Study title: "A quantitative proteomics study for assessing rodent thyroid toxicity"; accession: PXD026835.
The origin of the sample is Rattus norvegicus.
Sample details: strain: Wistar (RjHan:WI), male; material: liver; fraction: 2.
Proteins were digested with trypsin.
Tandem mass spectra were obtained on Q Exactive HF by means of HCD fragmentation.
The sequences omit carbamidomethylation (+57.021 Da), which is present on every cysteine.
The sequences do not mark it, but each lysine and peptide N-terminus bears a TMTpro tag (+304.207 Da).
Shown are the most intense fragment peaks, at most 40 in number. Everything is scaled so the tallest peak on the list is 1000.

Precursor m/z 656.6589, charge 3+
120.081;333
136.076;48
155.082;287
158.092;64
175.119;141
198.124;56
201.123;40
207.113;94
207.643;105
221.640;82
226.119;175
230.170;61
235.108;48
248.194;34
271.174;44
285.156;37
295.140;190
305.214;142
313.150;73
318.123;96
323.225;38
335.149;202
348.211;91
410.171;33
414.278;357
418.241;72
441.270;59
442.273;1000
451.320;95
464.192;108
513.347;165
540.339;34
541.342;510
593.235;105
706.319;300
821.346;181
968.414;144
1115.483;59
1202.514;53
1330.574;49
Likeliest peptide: HVPGASFFDIEECR
How sure: 0.99
Elemental formula: C81[13C]7H131N21[15N]2O26S
Precursor error: +0.9 ppm
Backbone bonds with an ion: 13 of 13
Protein match: Thiosulfate sulfurtransferase (Tst, P24329)
Residues: 52-65
Explained peaks:
120.081 imm(F)
155.082 int. PG
158.092 y(1)-NH3+
175.119 y(1)+
207.113 int. SF-CO
221.640 b(1)++
226.119 int. PGA
235.108 int. SF
271.174 b(2)++
305.214 cleaved tag
313.150 int. PGAS
318.123 y(2)-NH3+
335.149 y(2)+
348.211 b(4)++
410.171 int. FFD
414.278 a(1)+
418.241 b(6)-H2O++
442.273 b(1)+
464.192 y(3)+
513.347 a(2)+
541.342 b(2)+
593.235 y(4)+
706.319 y(5)+
821.346 y(6)+
968.414 y(7)+
1115.483 y(8)+
1202.514 y(9)+
1330.574 y(11)+